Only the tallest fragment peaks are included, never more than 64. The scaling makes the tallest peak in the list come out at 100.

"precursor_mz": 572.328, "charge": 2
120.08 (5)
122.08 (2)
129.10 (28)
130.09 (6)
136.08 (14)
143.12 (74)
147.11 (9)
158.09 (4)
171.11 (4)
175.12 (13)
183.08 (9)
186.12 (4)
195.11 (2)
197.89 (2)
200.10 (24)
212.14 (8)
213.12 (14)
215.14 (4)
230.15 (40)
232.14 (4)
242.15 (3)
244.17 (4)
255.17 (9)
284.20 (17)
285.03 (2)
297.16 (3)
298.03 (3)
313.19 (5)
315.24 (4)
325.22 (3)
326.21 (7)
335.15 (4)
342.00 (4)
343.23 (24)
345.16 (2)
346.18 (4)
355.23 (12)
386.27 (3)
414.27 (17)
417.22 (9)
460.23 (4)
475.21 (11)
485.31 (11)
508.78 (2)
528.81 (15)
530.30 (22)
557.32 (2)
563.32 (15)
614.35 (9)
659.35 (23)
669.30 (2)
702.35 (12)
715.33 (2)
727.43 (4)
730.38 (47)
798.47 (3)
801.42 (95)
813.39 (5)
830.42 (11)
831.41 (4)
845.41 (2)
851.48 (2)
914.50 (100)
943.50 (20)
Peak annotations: 914.50 y9, 801.42 y8, 730.38 y7, 230.15 b2, 343.23 b3, 659.35 y6, 530.30 y5, 414.27 b4, 563.32 parent-H2O^2, 213.12 b2-NH3, 175.12 y1, 485.31 b5, 614.35 b6, 417.22 y4, 212.14 b2-H2O, 326.21 b3-NH3, 232.14 y2, 158.09 y1-NH3, 346.18 y3, 727.43 b7, 315.24 a3, 798.47 b8, 325.22 b3-H2O
Best candidate: TKLAAELANGR, about even or TKLAAEIANGR, about even
Leucine and isoleucine cannot be told apart here.
Neutral mass: 1142.641 Da
Further peaks fit a co-eluting peptide: AQLQELNNGR (2+, m/z 571.80): 200.10 b2, 313.19 b3, 460.23 y4, 702.35 y6, 943.50 y8

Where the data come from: The peptides result from digestion with trypsin. Peptides were fragmented with HCD.